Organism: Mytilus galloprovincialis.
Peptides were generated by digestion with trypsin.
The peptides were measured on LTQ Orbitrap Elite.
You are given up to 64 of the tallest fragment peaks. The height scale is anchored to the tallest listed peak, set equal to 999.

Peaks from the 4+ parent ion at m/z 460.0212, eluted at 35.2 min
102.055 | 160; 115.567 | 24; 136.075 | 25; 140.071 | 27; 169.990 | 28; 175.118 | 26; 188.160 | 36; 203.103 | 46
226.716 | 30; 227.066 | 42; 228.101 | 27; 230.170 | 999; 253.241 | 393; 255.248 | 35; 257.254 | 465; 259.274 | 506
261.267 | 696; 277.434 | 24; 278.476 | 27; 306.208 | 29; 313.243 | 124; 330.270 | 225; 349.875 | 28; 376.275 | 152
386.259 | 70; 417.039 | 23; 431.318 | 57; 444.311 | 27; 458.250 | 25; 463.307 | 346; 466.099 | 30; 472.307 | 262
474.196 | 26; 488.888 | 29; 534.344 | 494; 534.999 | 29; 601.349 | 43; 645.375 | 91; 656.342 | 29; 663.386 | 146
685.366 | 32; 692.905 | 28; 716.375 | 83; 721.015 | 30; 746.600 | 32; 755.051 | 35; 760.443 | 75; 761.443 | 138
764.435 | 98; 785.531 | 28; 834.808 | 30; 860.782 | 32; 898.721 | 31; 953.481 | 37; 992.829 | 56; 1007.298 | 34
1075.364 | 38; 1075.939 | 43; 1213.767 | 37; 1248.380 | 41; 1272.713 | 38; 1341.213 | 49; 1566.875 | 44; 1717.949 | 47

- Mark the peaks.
  102.06 → imm(E)
230.17 → tag ion
376.28 → y1
444.31 → a2
463.31 → y2
472.31 → b2
534.34 → y3
601.35 → b3
645.38 → y4-H2O
663.39 → y4
716.38 → b4
764.44 → y5

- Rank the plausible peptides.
  NK[+229.1629]EDK[+229.1629]TEASK[+229.1629], 99%